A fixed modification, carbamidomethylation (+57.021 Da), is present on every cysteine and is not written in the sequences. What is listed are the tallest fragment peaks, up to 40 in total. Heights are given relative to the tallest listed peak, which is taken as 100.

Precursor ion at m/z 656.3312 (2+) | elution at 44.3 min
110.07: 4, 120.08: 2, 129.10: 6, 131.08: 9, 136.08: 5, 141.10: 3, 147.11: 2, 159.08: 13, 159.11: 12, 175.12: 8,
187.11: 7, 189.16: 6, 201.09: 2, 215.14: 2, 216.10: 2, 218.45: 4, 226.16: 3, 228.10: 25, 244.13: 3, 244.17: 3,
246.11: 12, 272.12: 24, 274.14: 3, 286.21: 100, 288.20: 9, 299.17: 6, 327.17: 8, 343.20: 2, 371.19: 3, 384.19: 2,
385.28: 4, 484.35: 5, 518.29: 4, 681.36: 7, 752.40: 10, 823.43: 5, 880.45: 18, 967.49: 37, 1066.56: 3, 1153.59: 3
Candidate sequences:
1. SASVSGAAYTEIR [very high]
Elemental formula: C55H90N16O21
Theoretical neutral mass: 1310.6466 Da
Bond coverage: 10 of 12
Protein match: Serine/threonine-protein kinase ATR (ATR, Q13535)
Stretches of unproven order: S1-A2, T10-E11
Peak labels:
131.08 → a2+
136.08 → imm. Y
159.08 → b2+
159.11 → SV-CO internal
175.12 → y1+
187.11 → SV internal
216.10 → SGA internal
228.10 → b3-H2O+
244.13 → VSG internal
246.11 → b3+
274.14 → SVS internal
288.20 → y2+
327.17 → b4-H2O+
518.29 → y4+
681.36 → y5+
752.40 → y6+
823.43 → y7+
880.45 → y8+
967.49 → y9+
1066.56 → y10+
1153.59 → y11+

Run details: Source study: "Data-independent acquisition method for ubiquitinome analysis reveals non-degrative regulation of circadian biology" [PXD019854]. This sample is of Homo sapiens origin. Recorded for this sample: strain: U2OS; material: cells; treatment: MG132 (proteasome inhibitor); dose: 10 µM; time: 4 h; medium: DMEM with 10% fetal bovine serum; extract: diGly (K-ε-GG) antibody enrichment; fraction: pool P1. Cleavage enzyme: trypsin. Note that the data were acquired on Q Exactive with HCD fragmentation.